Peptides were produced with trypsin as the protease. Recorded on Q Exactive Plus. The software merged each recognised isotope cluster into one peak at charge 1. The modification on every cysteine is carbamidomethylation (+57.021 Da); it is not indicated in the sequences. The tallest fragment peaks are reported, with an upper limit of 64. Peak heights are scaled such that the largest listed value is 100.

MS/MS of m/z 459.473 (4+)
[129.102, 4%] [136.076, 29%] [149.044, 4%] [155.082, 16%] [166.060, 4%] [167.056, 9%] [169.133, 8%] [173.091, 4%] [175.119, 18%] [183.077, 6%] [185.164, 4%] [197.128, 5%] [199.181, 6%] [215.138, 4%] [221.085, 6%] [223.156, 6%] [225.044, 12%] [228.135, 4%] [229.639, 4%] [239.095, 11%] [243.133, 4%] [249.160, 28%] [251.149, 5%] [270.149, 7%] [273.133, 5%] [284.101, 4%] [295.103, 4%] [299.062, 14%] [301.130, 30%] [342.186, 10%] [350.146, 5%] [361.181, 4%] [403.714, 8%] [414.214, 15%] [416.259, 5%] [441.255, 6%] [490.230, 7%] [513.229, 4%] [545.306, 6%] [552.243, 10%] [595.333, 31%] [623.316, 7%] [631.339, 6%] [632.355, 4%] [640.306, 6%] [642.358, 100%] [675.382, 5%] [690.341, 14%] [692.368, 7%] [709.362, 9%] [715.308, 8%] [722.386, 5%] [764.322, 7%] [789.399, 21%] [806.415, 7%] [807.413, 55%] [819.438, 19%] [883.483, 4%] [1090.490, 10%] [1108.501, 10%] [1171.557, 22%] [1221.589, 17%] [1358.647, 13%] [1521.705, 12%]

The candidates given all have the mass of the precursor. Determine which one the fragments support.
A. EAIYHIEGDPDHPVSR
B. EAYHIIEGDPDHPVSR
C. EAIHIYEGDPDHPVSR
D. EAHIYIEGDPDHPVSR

Candidate A: EAIYHIEGDPDHPVSR. Looking at matched b and y ions, we get 9 for A, 7 for B, 7 for C and 7 for D.

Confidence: high, 99%
Assignments: 136.076 imm Y; 173.091 a2+; 175.119 y1+; 183.077 b2-H2O+; 229.639 y4++; 350.146 int. PDH; 414.214 int. IYH; 490.230 y9++; 595.333 y5+; 709.362 b6-H2O+; 789.399 y7-H2O+; 807.413 y7+; 1090.490 y10-H2O+; 1108.501 y10+; 1221.589 y11+; 1358.647 y12+; 1521.705 y13+